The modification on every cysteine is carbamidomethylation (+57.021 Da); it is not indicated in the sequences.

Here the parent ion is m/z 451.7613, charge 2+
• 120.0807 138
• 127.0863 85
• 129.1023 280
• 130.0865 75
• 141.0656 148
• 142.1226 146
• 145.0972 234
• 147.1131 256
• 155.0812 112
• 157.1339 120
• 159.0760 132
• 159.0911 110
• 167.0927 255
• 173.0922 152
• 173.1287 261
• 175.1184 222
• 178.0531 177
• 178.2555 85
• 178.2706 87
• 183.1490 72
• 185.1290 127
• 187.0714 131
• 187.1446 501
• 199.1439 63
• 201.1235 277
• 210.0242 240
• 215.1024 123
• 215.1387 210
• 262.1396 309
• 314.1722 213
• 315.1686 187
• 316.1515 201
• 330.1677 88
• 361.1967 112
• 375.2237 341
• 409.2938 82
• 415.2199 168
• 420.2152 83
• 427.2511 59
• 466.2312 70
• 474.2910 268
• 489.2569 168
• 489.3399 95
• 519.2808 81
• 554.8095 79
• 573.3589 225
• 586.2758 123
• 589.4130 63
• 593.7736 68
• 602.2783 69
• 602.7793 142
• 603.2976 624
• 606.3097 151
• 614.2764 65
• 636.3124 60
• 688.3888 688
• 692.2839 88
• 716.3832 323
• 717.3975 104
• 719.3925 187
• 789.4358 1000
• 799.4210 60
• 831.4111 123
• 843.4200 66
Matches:
* ITDVVLDK - 99%
Formula: C40H71N9O14
Error: -4.4 ppm
Share of listed intensity explained: 41%
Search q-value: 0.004
Protein: Eukaryotic translation initiation factor 4 gamma 1 (Eif4g1, Q6NZJ6)
Protein's organism: Mus musculus
Measured neutral mass: 901.508 Da
Specificity: one end was not made by the enzyme
Annotation:
789.44 → y7
688.39 → y6
187.14 → a2
375.22 → y3
262.14 → y2
129.10 → y1-H2O
474.29 → y4
147.11 → y1
573.36 → y5
314.17 → int(DVV)
215.14 → b2
316.15 → int(TDV)
415.22 → int(TDVV)
330.17 → b3
130.09 → y1-NH3

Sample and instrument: Sampled organism(s): Mus musculus. Recorded for this sample: material: testis; time: 4 weeks postnatal; extract: 80S ribosome (monosome) proteins. The digest was prepared with trypsin. Peptides were fragmented with HCD and the spectra were recorded on Orbitrap Fusion Lumos.